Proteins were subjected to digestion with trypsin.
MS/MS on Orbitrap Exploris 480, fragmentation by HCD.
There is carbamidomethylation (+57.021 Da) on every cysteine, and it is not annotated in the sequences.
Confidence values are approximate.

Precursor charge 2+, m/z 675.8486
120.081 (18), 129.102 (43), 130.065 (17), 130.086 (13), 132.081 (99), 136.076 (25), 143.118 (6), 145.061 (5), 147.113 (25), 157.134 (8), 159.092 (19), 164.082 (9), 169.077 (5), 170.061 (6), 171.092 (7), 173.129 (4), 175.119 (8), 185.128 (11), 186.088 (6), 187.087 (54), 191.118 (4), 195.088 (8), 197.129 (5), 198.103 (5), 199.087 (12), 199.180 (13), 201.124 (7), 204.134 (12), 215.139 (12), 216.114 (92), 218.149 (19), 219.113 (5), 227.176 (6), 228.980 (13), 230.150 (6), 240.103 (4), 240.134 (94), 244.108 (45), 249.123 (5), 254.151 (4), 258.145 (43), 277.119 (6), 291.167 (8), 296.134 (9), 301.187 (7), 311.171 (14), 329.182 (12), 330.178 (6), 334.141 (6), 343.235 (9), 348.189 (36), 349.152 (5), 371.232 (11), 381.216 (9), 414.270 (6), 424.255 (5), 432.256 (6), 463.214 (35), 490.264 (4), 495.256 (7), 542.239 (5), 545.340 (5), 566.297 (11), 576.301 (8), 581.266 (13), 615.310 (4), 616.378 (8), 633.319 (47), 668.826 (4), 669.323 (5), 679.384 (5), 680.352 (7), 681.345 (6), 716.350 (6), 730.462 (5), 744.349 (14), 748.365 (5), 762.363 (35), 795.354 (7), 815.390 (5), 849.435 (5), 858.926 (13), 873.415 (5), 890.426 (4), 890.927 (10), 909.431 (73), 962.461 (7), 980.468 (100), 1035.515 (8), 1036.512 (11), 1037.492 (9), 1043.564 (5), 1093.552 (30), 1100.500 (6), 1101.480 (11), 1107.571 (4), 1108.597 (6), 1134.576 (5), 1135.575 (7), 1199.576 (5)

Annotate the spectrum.
y1 147.11
y2 204.13
y3 291.17
y4 348.19
y5 463.21
y6 576.30
y7 633.32
y8 762.36
y9 909.43
y10 980.47
y11 1093.55
b2 145.06
b3 258.15
b4 371.23
y1-H2O 129.10
y1-NH3 130.09
y4-H2O 330.18
y7-H2O 615.31
y8-H2O 744.35
y10-H2O 962.46
b3-H2O 240.13
b5-H2O 424.26
a3 230.15
a4 343.24
IA-CO internal 157.13
SI-CO internal 173.13
IA internal 185.13
AF-CO internal 191.12
II-CO internal 199.18
SI internal 201.12
AF internal 219.11
II internal 227.18
FE-CO internal 249.12
FE internal 277.12
FEG internal 334.14
F immonium 120.08

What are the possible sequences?
  GSIIAFEGIDGSGK (99%)

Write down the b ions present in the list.
b2, b3 and b4.